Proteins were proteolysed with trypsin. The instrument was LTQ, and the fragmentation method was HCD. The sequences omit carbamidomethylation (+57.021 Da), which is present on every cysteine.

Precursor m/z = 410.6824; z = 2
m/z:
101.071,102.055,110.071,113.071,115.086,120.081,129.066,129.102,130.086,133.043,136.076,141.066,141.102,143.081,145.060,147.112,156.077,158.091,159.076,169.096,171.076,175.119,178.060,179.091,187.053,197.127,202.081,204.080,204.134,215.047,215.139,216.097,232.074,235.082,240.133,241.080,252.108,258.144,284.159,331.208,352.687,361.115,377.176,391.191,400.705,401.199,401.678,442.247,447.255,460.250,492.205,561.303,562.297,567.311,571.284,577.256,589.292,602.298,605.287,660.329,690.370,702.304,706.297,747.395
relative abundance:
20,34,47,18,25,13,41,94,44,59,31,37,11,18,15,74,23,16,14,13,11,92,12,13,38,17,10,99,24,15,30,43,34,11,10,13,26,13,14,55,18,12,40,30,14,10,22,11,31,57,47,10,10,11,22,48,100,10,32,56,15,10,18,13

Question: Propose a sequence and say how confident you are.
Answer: CAEEGVR 0.98

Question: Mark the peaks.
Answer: 589.29 = y5, 204.08 = a2, 175.12 = y1, 133.04 = a1, 460.25 = y4, 660.33 = y6, 331.21 = y3, 232.07 = b2, 102.06 = imm(E), 401.68 = prec-H2O++, 571.28 = y5-H2O, 158.09 = y1-NH3, 361.12 = b3

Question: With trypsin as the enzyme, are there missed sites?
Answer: No missed sites.

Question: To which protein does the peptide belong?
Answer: NADP-dependent glyceraldehyde-3-phosphate dehydrogenase (ALDH11A3, Q1WIQ6), residues 124 to 130 (not unique: other genes encoding it, 2).